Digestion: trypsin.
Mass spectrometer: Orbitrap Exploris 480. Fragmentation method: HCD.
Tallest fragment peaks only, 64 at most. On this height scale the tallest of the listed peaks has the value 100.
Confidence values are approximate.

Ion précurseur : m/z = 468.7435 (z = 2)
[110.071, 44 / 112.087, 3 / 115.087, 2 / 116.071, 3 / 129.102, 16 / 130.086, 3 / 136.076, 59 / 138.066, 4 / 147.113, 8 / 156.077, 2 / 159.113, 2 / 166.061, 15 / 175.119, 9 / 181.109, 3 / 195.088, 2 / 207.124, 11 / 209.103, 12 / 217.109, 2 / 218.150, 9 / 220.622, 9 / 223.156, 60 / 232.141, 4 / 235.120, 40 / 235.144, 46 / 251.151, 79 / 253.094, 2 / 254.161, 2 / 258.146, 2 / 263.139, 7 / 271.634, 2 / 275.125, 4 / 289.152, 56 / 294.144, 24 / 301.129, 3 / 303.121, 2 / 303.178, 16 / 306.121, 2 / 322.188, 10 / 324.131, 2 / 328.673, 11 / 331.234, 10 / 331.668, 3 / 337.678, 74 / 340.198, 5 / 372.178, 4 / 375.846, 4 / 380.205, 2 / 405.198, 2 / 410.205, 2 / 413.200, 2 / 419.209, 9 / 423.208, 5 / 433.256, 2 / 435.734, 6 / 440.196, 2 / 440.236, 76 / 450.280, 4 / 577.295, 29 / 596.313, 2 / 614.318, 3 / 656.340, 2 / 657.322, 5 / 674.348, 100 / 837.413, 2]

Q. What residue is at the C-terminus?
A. Arginine (R)

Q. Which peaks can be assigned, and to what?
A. 175.119 is y1, 232.141 is y2, 303.178 is y3, 440.236 is y4, 220.622 is y4++, 577.295 is y5, 289.152 is y5++, 674.348 is y6, 337.678 is y6++, 837.413 is y7, 419.209 is y7++, 263.139 is b2, 423.208 is y4-NH3, 657.322 is y6-NH3, 235.144 is a2, 181.109 is internal-HA-CO, 207.124 is internal-PH-CO, 209.103 is internal-HA, 235.120 is internal-PH, 275.125 is internal-HH, 372.178 is internal-PHH, 110.071 is imm. H, 112.087 is imm. R-NH3, 136.076 is imm. Y

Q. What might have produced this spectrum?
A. VYPHHAGR
Estimated confidence: 0.99

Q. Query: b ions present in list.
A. b2.

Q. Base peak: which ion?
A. m/z 674.348 = y6; the last 6 residues (PHHAGR), charge 1+.